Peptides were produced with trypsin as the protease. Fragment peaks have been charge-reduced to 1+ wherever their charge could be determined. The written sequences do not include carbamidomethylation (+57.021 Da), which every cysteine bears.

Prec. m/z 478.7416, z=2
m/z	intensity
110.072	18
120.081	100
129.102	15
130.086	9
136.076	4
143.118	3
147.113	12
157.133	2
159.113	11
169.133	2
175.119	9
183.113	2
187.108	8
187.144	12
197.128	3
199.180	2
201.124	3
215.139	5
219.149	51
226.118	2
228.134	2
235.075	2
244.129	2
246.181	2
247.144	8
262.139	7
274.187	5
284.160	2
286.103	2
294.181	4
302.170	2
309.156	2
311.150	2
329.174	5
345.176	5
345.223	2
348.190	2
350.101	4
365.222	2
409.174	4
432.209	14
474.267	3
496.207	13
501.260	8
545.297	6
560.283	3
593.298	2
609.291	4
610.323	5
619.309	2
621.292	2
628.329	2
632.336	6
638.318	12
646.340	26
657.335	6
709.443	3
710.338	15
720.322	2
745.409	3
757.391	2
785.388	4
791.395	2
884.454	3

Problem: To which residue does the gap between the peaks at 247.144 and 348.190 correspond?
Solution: That is a gap of 101.046, so it matches threonine (T) (residue mass 101.048).

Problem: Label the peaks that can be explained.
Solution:
y1	147.113
y2	262.139
y3	409.174
y4	496.207
y5	609.291
y6	710.338
b2	247.144
b3	348.190
y1-H2O	129.102
y1-NH3	130.086
y2-H2O	244.129
y3-CH4SO	345.176
y4-CH4SO	432.209
y6-CH4SO	646.340
y7-CH4SO	745.409
y7-H2O	791.395
a2	219.149
internal VT-H2O	183.113
internal TL-CO	187.144
internal TL-H2O	197.128
internal VT	201.124
internal TL	215.139
internal SM[Oxidation]	235.075
internal TLS-H2O	284.160
internal TLS	302.170
internal SM[Oxidation]D	350.101
immonium F	120.081

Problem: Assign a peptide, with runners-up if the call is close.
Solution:
1. FVTLSM[Oxidation]DK [99%]

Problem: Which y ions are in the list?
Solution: y1, y2, y3, y4, y5 and y6.

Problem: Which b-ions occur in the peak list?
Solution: b2 and b3.

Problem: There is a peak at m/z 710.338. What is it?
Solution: The peak at m/z 710.338 comes from y6, that is, the last 6 residues (TLSMDK), charge 1+.

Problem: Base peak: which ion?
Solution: The identity of the m/z 120.081 peak is immonium F: the immonium ion of phenylalanine.